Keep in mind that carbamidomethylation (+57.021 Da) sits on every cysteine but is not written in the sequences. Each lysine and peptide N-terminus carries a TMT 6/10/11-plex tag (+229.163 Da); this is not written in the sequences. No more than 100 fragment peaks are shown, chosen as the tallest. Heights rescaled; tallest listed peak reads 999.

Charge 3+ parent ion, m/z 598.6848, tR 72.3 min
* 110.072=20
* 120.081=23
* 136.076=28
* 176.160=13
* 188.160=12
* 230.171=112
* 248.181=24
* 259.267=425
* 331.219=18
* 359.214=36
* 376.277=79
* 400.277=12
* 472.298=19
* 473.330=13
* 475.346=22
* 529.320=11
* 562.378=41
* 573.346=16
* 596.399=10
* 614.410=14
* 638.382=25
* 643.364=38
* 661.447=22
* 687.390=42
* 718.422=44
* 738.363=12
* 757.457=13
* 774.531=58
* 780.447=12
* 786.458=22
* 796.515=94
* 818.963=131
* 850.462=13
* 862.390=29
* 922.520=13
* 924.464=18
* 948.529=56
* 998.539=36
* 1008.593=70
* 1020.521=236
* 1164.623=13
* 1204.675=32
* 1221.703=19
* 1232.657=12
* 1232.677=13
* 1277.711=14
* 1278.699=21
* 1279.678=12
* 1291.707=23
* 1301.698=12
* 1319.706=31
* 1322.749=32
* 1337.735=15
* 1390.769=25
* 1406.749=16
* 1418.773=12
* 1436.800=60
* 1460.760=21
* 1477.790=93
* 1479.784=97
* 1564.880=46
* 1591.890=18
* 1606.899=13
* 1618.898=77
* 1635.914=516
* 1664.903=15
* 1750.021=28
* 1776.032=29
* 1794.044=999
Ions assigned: 376.277: y1 +K; 475.346: y2 +V; 562.378: y3 +S; 661.447: y4 +V; 774.531: y5 +I; 1008.593: y7 +PD(+21.98); 1221.703: y9 +NV; 1322.749: y10 +T; 718.422: y11^2 +L; 359.214: b1 +E; 472.298: b2 +L; 573.346: b3 +T; 687.390: b4 +N; 786.458: b5 +V; 1020.521: b7 +PD(+21.98); 1232.677: b9 +IV; 1319.706: b10 +S; 1418.773: b11 +V; 1204.675: y9-NH3; 1301.698: b10-H2O; 331.219: a1; 1291.707: a10; 1794.044: precursor; 230.171: cleaved tag
Putative peptide: ELTNVPDIVSVK plus a sodium ion in place of a proton (+21.982 Da), site not determined (0.90)
Protein: D-3-phosphoglycerate dehydrogenase (serA, P35136); Observed mass: 1793.033 Da

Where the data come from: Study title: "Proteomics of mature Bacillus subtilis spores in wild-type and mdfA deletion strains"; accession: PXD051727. The sample derives from Bacillus subtilis PY79. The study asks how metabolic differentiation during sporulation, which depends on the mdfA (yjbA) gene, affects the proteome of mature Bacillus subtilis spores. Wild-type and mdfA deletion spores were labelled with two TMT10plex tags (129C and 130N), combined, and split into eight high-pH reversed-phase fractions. Recorded for this sample: strain: PY79; material: mature spores; extract: high pH reversed-phase peptide fraction; fraction: 4. Digest: trypsin. Data were collected on Orbitrap Fusion.